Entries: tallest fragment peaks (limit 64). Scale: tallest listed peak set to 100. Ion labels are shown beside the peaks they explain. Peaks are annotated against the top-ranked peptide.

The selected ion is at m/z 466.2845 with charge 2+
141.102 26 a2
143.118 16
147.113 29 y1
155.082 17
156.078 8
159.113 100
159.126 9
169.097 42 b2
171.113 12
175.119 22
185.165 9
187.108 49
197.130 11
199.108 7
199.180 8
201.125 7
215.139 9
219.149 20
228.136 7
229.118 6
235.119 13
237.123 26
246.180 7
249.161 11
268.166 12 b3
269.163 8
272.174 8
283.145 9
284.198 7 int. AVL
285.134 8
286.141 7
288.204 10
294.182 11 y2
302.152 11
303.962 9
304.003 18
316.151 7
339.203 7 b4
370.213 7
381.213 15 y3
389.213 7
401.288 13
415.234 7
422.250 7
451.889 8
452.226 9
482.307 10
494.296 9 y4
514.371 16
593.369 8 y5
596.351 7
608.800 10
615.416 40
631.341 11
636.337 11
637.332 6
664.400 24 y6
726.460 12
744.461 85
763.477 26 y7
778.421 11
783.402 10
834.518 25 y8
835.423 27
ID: PAVAVLSFK
Match probability: 0.99
Modified residues: none
Chemical formula: C45H74N10O11
Calculated mass: 930.5539 Da
Error: +0.6 ppm
Measured neutral mass: 930.554 Da

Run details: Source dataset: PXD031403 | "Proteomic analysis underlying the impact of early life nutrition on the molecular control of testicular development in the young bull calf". Origin (species): Bos taurus. Conditions of this sample: material: testes parenchyma. The protease used was trypsin. Setup: Q Exactive, HCD.